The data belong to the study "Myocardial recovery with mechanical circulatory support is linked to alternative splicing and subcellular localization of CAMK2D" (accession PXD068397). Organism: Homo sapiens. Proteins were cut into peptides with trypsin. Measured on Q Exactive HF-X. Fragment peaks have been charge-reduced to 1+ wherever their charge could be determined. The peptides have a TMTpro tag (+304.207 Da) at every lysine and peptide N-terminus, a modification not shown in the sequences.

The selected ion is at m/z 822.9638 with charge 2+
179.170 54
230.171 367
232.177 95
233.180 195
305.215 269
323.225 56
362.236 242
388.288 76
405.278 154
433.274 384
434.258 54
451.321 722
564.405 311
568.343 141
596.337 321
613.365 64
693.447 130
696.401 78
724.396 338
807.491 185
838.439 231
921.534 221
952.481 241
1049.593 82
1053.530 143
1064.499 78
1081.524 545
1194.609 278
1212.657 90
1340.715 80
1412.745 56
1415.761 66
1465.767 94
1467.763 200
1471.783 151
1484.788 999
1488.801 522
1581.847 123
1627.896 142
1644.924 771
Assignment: GAYQNNEIK (confidence 0.99)
Modified residues: only the fixed ones | Monoisotopic mass: 1643.9128 Da | Intensity explained: 64% | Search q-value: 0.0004 | Source protein: Apolipoprotein B-100 (APOB, P04114) | Precursor neutral mass: 1643.913 Da | Order not shown by the fragments: none
Assignments:
179.170 54 unassigned
230.171 367 unassigned
232.177 95 unassigned
233.180 195 unassigned
305.215 269 whole tag
323.225 56 unassigned
362.236 242 b1
388.288 76 unassigned
405.278 154 a2
433.274 384 b2
434.258 54 unassigned
451.321 722 y1
564.405 311 y2
568.343 141 a3
596.337 321 b3
613.365 64 unassigned
693.447 130 y3
696.401 78 a4
724.396 338 b4
807.491 185 y4
838.439 231 b5
921.534 221 y5
952.481 241 b6
1049.593 82 y6
1053.530 143 a7
1064.499 78 b7-NH3
1081.524 545 b7
1194.609 278 b8
1212.657 90 y7
1340.715 80 unassigned
1412.745 56 unassigned
1415.761 66 unassigned
1465.767 94 unassigned
1467.763 200 unassigned
1471.783 151 unassigned
1484.788 999 unassigned
1488.801 522 unassigned
1581.847 123 unassigned
1627.896 142 unassigned
1644.924 771 prec